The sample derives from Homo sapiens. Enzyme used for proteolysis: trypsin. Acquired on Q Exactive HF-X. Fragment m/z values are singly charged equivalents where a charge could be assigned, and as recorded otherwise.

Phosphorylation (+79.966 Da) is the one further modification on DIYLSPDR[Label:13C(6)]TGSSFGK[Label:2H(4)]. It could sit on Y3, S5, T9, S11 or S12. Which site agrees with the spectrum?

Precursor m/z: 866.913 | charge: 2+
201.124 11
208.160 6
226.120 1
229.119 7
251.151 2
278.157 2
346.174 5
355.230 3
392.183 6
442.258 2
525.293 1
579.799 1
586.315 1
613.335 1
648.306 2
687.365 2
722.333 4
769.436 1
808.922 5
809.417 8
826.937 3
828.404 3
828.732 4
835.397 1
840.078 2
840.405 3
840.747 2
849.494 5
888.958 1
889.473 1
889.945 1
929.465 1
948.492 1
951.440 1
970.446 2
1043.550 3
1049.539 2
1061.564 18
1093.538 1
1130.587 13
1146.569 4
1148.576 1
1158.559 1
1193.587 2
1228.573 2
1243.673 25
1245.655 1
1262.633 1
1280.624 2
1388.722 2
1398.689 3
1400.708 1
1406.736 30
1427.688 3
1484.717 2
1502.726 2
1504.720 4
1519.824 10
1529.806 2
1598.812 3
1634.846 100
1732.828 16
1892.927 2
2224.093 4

Ion(s) b3 at 392.183 and y11 at 1228.573: match for S5, no match for Y3. y7 at 687.365, y8 at 849.494 and y10 at 1061.564 can be matched with the modification on S5, but not with it on T9. Take y7 at 687.365, y8 at 849.494 and y10 at 1061.564: this evidence fits S5 and not S11. The modified site is S5, giving DIYLS[Phospho]PDR[Label:13C(6)]TGSSFGK[Label:2H(4)].

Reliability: high
Annotation:
| m/z | ion |
|---|---|
| 201.124 | a2 |
| 208.160 | y2 |
| 229.119 | b2 |
| 278.157 | internal-DR[Label:13C(6)] |
| 355.230 | y3 |
| 392.183 | b3 |
| 442.258 | y4 |
| 586.315 | y6 |
| 687.365 | y7 |
| 849.494 | y8 |
| 948.492 | b8-H3PO4 |
| 1043.550 | y10-H2O |
| 1049.539 | b9-H3PO4 |
| 1061.564 | y10 |
| 1130.587 | y11-H3PO4 |
| 1193.587 | b11-H3PO4 |
| 1228.573 | y11 |
| 1243.673 | y12-H3PO4 |
| 1280.624 | b12-H3PO4 |
| 1406.736 | y13-H3PO4 |
| 1427.688 | b13-H3PO4 |
| 1484.717 | b14-H3PO4 |
| 1504.720 | y13 |
| 1519.824 | y14-H3PO4 |
| 1732.828 | p |